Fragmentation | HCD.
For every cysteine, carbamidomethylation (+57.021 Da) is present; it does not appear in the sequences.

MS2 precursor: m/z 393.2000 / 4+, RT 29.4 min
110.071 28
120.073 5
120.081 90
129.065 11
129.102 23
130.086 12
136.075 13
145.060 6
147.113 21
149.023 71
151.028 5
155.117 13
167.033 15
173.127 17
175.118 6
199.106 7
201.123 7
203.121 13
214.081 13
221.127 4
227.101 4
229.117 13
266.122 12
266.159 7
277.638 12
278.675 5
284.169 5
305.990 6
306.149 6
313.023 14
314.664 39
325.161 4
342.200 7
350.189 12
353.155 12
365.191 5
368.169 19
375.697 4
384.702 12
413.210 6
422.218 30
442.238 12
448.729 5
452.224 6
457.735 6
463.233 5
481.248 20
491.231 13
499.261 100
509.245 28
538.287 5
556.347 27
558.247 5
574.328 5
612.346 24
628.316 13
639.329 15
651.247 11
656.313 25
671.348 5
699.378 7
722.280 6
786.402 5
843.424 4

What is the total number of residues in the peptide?
The peptide has 17 residues.

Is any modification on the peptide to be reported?
No modification to report.

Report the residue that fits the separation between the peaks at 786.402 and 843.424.
They sit 57.022 apart, and that matches glycine (G) (residue mass 57.021).

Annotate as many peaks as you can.
  147.113 y1 +K
  284.169 y2 +H
  442.238 y4 +GT
  499.261 y5 +G
  612.346 y6 +I
  699.378 y7 +S
  350.189 y7++
  786.402 y8 +S
  843.424 y9 +G
  422.218 y9++
  457.735 y10++ +A
  481.248 y15+++
  129.065 b2 +GA
  266.122 b3 +H
  365.191 b4 +V
  452.224 b5 +S
  509.245 b6 +G
  656.313 b7 +F
  129.102 y1-H2O
  130.086 y1-NH3
  266.159 y2-H2O
  384.702 y8-H2O++
  413.210 y9-H2O++
  448.729 y10-H2O++
  491.231 b6-H2O
  628.316 a7
  145.060 int. SG
  173.127 int. SI-CO
  201.123 int. SI
  353.155 int. GGTH
  110.071 H immonium
  120.081 F immonium

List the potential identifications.
GAHVSGFAGSSIGGTHK
Confidence in the match: 99%

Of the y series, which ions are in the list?
y1, y2, y4, y5, y6, y7, y8, y9, y10 and y15.

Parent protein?
Hepatic triacylglycerol lipase (LIPC, P11150), residues 170 to 186.

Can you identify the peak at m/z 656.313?
m/z 656.313: b7, the first 7 residues (GAHVSGF), charge 1+.

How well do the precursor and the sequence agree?
Taking 393.1997 as the calculated m/z, the error equals +0.9 ppm.